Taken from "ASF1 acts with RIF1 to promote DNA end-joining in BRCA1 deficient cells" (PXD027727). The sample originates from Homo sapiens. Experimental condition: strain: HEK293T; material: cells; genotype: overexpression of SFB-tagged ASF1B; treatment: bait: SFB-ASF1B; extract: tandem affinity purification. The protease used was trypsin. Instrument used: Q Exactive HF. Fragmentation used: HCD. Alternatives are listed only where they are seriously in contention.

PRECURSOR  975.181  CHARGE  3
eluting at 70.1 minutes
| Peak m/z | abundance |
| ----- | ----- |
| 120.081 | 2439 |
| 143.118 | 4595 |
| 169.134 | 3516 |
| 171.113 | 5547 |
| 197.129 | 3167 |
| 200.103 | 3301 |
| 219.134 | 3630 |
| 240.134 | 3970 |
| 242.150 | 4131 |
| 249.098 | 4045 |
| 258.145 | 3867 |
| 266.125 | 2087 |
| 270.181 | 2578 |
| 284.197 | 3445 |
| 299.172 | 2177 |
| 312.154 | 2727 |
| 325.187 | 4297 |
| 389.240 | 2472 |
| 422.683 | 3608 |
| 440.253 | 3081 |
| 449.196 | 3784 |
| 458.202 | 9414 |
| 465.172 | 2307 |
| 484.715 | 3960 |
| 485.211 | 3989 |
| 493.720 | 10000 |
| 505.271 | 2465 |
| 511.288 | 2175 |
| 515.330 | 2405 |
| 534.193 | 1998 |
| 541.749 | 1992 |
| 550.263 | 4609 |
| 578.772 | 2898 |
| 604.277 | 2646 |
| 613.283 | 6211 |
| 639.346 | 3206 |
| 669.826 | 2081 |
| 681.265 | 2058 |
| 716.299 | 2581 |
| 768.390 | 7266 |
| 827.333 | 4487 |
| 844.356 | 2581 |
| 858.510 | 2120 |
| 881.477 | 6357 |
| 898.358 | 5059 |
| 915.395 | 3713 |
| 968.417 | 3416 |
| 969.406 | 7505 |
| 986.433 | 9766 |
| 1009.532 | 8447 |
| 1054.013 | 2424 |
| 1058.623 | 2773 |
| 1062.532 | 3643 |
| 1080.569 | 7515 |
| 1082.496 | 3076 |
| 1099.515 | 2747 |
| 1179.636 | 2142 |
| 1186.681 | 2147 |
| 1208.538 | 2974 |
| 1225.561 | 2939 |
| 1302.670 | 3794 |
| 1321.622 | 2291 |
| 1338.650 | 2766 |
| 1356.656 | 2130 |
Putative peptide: QHTDSFQAALGSLPVDKAQELQAVLGLS, probability 90%
Mods: none | Chemical formula: C128H207N35O43 | Theoretical neutral mass: 2922.5087 Da | Bond coverage: 11 of 27 | Taxon: Homo sapiens | Precursor neutral mass: 2922.521 Da | Residues whose order the peaks leave open: Q1-H2, T3-F6, S12-L13, P14-E20, L21-V24, L25-G26, L27-S28
Fragment matches:
219.13 → y2
389.24 → y4
266.13 → b2
716.30 → b6
844.36 → b7
422.68 → b7 2+
915.40 → b8
458.20 → b8 2+
986.43 → b9
493.72 → b9 2+
1099.52 → b10
550.26 → b10 2+
578.77 → b11 2+
1356.66 → b13
1062.53 → b20 2+
258.15 → y3-H2O
249.10 → b2-NH3
465.17 → b4-NH3
827.33 → b7-NH3
449.20 → b8-H2O 2+
968.42 → b9-H2O
969.41 → b9-NH3
484.72 → b9-H2O 2+
485.21 → b9-NH3 2+
1082.50 → b10-NH3
541.75 → b10-NH3 2+
1225.56 → b12-H2O
613.28 → b12-H2O 2+
1338.65 → b13-H2O
669.83 → b13-H2O 2+
1054.01 → b20-NH3 2+
143.12 → internal LG-CO
169.13 → internal PV-CO
171.11 → internal LG
197.13 → internal PV
200.10 → internal QA
242.15 → internal LQ
270.18 → internal VLG
284.20 → internal AVL
299.17 → internal QAV
312.15 → internal PVD
440.25 → internal PVDK
511.29 → internal PVDKA
639.35 → internal PVDKAQ
120.08 → F immonium
Probably mixed in: EFLLTGREDLQPVQIQSLETLGVLAR/3 at m/z 975.88, with y5 515.33, y8 858.51, y10 1058.62, y11 1186.68, b11 1302.67